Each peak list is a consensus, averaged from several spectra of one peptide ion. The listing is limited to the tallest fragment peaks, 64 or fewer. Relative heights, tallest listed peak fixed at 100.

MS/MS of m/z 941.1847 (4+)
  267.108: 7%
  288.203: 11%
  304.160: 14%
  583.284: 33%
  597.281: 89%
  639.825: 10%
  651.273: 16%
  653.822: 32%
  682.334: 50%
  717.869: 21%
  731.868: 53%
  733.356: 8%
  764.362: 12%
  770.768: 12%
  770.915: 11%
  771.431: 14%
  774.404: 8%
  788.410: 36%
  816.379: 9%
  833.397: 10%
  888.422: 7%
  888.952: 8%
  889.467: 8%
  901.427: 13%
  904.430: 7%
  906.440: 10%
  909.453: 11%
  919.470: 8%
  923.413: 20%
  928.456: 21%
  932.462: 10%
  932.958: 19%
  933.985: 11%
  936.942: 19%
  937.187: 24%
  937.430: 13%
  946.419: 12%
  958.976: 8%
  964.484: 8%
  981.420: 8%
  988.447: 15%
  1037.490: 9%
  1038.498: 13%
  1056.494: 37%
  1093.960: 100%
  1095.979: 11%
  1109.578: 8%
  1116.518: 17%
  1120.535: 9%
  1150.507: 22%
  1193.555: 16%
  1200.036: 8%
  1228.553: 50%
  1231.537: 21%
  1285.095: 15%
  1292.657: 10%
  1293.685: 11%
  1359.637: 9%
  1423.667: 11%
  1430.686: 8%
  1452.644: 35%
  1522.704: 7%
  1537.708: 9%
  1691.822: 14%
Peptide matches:
- ELREQVGDEHIGVIPEDC(cam)YYKDQSHLSMEER (99%)
Intensity explained: 65% | Source protein: Uridine kinase (udk, P0A8F4) | Organism: Escherichia coli | Order not shown by the fragments: E1-E9, P15-D17, C18-Y19, S27-E29, E30-R31
Peak identities: 304.160 is y(2), 651.273 is y(5), 764.362 is y(6), 901.427 is y(7), 988.447 is y(8), 1116.518 is y(9), 1231.537 is y(10), 1359.637 is y(11), 1522.704 is y(12), 923.413 is y(14) 2+, 1093.960 is y(17) 2+, 1150.507 is y(18) 2+, 1200.036 is y(19) 2+, 1228.553 is y(20) 2+, 1285.095 is y(21) 2+, 1056.494 is b(9), 1193.555 is b(10), 597.281 is b(10) 2+, 653.822 is b(11) 2+, 682.334 is b(12) 2+, 731.868 is b(13) 2+, 788.410 is b(14) 2+, 958.976 is b(17) 2+, 1120.535 is b(19) 2+, 909.453 is b(8)-H2O, 1038.498 is b(9)-H2O, 936.942 is parent-NH3 4+, 267.108 is internal EH, 937.187 is parent-NH3 4+ 13C, 937.430 is parent-NH3 4+ 13C2

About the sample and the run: organism=Escherichia coli. The experiment used HCD for fragmentation.